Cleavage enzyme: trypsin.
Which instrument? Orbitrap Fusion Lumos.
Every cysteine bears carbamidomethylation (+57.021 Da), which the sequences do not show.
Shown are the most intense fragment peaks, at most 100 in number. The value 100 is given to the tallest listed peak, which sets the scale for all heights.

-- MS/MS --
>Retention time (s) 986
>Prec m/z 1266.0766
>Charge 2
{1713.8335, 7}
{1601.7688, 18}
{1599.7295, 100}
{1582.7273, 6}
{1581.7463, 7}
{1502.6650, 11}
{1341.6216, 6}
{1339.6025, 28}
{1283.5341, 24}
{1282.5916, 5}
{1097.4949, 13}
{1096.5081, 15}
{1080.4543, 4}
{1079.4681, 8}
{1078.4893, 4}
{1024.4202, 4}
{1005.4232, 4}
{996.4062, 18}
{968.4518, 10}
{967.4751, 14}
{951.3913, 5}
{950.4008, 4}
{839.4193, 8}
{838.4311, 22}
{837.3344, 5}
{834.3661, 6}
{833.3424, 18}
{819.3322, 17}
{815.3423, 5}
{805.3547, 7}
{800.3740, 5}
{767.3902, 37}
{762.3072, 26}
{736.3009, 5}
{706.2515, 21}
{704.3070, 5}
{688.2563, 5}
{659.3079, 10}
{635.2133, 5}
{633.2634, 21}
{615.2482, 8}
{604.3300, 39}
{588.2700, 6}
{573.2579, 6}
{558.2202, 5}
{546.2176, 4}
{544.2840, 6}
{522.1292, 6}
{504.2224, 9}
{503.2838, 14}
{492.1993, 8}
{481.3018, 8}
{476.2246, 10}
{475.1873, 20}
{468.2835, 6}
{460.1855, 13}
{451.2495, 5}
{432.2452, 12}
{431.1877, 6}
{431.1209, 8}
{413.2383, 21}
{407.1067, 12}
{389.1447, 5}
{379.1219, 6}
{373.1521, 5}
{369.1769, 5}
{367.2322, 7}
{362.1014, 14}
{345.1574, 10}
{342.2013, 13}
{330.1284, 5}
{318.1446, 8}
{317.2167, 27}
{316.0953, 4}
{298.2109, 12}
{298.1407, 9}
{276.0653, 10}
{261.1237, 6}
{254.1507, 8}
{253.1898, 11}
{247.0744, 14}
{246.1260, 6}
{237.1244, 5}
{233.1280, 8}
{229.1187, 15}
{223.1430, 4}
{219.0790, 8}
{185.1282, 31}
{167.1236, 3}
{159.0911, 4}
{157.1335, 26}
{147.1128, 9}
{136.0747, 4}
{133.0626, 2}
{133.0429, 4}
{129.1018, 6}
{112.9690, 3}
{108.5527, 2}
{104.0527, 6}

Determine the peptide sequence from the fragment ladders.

Precursor record: m/z 1266.0766 | charge 2+ | neutral mass 2530.139 Da.

Reading from the C-terminal end, the y series starts at water plus a proton (19.018):
y1 147.1128: +128.0950 = K
y3 317.2167: +170.1039 = a gap (could be A + V, or G + L/I, in either order)
y4 432.2452: +115.0285 = D
y5 503.2838: +71.0386 = A
y6 604.3300: +101.0462 = T
y7 767.3902: +163.0602 = Y
y8 838.4311: +71.0409 = A
y9 967.4751: +129.0440 = E
y10 1096.5081: +129.0330 = E
y11 1282.5916: +186.0835 = W
y12 1339.6025: +57.0109 = G
y13 1502.6650: +163.0625 = Y
y14 1599.7295: +97.0645 = P
Difference between MH+ and the last y ion: 931.42 = a gap, not read here

b ladder, starting at 1.007 for a proton, read from the N-terminus:
b2 185.1282: +184.1209 = a gap (could be A + L/I, in either order)
b3 298.2109: +113.0827 = L/I
b4 413.2383: +115.0274 = D
b5 544.2840: +131.0457 = M
b6 659.3079: +115.0239 = D
b7 819.3322: +160.0243 = C(+57.02)

Across the two ladders, b 819.3322 to the complement of y 1599.7295: 113.09 = L/I

What the steps support is (184.1209 Da)LDMDCLPYGWEEAYTAD(170.1039 Da)K; they leave the rest open. L = Leu or Ile.

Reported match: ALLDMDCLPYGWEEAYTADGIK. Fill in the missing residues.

184.1209 Da is AL, whose residues add up to 184.121.
170.1039 Da is GI, whose residues add up to 170.106.
Whole peptide: calculated 2530.140 Da, measured 2530.139.

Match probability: 99%
Explained peaks: y14 (1599.7295) | y6 (604.3300) | y7 (767.3902) | b2 (185.1282) | y12 (1339.6025) | y3 (317.2167) | internal PYGWEE (762.3072) | a2 (157.1335) | y8 (838.4311) | internal PYGWE (633.2634) | b4 (413.2383) | internal LDMD (475.1873) | b7 (819.3322) | y10 (1096.5081) | internal LD (229.1187) | internal DM (247.0744) | y9 (967.4751) | y5 (503.2838) | internal DMD (362.1014) | internal LLD (342.2013) | b3 (298.2109) | internal MDC (407.1067) | y4 (432.2452) | y13 (1502.6650) | b6 (659.3079) | internal DC (276.0653) | internal PYGW (504.2224) | y1 (147.1128) | internal PYG (318.1446) | internal PY-CO (233.1280) | internal DM-CO (219.0790) | y10-NH3 (1079.4681) | y14-H2O (1581.7463) | internal DMDC (522.1292) | y14-NH3 (1582.7273) | imm(M) (104.0527) | b5 (544.2840) | y1-H2O (129.1018) | internal PY (261.1237) | y11 (1282.5916) | internal EEA (330.1284) | y14(2+) (800.3740) | internal GWE (373.1521) | y10-H2O (1078.4893) | imm(W) (159.0911) | imm(Y) (136.0747) | imm(C(cam)) (133.0429)